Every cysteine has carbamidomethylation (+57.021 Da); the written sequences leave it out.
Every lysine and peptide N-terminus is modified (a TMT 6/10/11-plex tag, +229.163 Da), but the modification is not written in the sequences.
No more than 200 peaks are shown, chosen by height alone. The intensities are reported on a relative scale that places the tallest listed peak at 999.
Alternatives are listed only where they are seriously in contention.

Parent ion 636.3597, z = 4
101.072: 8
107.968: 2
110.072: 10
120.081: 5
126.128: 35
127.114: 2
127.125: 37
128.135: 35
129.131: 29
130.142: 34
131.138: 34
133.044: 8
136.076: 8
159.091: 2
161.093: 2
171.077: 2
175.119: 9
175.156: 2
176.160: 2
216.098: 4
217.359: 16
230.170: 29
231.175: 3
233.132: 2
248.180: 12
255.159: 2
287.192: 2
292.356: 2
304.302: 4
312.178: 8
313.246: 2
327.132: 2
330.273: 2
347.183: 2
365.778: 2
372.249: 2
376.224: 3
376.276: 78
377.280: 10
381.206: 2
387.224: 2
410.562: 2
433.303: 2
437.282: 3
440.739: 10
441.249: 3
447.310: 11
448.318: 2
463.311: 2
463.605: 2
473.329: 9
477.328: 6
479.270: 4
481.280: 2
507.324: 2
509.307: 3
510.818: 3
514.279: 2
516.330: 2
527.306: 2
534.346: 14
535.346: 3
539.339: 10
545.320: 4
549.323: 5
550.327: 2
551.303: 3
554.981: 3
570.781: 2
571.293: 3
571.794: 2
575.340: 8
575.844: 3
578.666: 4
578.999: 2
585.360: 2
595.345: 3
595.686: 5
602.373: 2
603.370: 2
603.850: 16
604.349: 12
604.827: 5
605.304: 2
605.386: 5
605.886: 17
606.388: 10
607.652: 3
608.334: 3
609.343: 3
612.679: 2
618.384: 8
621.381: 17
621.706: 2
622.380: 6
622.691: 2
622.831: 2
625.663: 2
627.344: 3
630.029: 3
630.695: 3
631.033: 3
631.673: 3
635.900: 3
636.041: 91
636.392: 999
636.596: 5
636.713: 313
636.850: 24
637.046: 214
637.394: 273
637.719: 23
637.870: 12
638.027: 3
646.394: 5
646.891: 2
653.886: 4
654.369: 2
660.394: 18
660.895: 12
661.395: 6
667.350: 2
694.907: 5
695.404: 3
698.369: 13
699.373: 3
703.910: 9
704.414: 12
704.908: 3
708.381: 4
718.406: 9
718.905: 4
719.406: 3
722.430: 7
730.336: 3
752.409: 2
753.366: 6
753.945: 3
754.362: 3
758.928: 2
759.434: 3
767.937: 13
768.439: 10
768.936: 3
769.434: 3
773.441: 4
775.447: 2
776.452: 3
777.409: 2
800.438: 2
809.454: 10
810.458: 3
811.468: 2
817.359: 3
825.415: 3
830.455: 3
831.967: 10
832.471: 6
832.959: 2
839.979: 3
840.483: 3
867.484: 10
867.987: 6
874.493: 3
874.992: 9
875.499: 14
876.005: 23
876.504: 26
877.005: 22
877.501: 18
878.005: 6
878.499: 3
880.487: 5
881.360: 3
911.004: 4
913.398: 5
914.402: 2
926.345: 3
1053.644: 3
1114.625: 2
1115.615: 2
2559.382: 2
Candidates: {"TANKFEGLSQQASTSSAK": 0.99}
Modified residues: only the fixed ones | Molecular formula: C101[13C]12H187N26[15N]3O36 | Theoretical neutral mass: 2541.4007 Da | Mass error: +3.5 ppm | Cleavages seen: 14 of 17 | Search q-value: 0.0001
Fragment annotation: 376.276 y1, 127.125 reporter ion, 126.128 reporter ion, 128.135 reporter ion, 131.138 reporter ion, 130.142 reporter ion, 230.170 cleaved tag, 129.131 reporter ion, 660.394 b8++, 621.381 y4, 603.850 b7++, 534.346 y3, 767.937 b10++, 660.895 b8++ isotope, 704.414 y5-H2O, 604.349 b7++ isotope, 447.310 y2, 768.439 b10++ isotope, 831.967 b11++, 809.454 y6, 377.280 y1 isotope, 867.484 b12++, 703.910 b9++, 575.340 b6++, 101.072 immonium Q, 722.430 y5, 832.471 b11++ isotope, 867.987 b12++ isotope, 622.380 y4 isotope, 661.395 b8++ 2nd isotope, 694.907 b9-H2O++, 880.487 y7, 120.081 immonium F, 911.004 b13++, 575.844 b6++ isotope, 695.404 b9-H2O++ isotope, 437.282 b4++, 769.434 b10++ 3rd isotope, 810.458 y6 isotope, 759.434 b10-NH3++, 595.345 b7-NH3++, 510.818 b5++, 231.175 cleaved tag isotope, 768.936 b10++ 2nd isotope, 535.346 y3 isotope, 603.370 y4-H2O, 516.330 y3-H2O, 811.468 y6 2nd isotope, 448.318 y2 isotope, 758.928 b10-H2O++

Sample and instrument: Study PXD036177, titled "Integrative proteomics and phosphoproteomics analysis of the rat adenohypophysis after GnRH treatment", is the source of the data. The sample analysed here came from Rattus norvegicus. Conditions of this sample: material: adenohypophysis; multiplexed conditions: negative control and GnRH (gonadorelin) treated. The proteins had been digested by trypsin. Fragment spectra were generated by HCD and measured on Q Exactive HF.